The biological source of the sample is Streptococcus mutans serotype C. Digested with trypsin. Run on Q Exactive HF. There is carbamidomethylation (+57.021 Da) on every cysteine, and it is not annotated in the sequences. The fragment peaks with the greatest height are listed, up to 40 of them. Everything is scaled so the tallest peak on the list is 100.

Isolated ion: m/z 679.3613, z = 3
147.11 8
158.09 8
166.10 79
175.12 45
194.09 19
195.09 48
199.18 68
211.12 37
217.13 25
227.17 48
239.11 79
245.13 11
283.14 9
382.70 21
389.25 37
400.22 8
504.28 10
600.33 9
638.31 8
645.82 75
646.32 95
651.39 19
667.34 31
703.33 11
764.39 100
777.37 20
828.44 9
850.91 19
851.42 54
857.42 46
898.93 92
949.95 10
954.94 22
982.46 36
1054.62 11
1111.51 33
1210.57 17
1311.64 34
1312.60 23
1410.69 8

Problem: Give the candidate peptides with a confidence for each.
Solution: ILVGDKVTVEMSPYDLTR, 99%

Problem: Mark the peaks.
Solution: 158.09 y1-17 | 175.12 y1 | 199.18 a2 | 227.17 b2 | 382.70 y6^2 | 389.25 y3 | 400.22 int(VGDK) | 504.28 y4 | 667.34 y5 | 764.39 y6 | 851.42 y7 | 982.46 y8 | 1054.62 b10 | 1111.51 y9 | 1210.57 y10 | 1311.64 y11 | 1410.69 y12

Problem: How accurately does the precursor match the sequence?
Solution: -1.9 ppm, based on a calculated m/z of 679.3626.

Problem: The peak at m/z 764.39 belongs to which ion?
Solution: For m/z 764.39, the assignment is y6: the last 6 residues (PYDLTR), charge 1+.

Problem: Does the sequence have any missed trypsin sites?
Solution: missed=1; after K6.

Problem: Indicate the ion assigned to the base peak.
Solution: Peak m/z 764.39 -> y6: the last 6 residues (PYDLTR), charge 1+.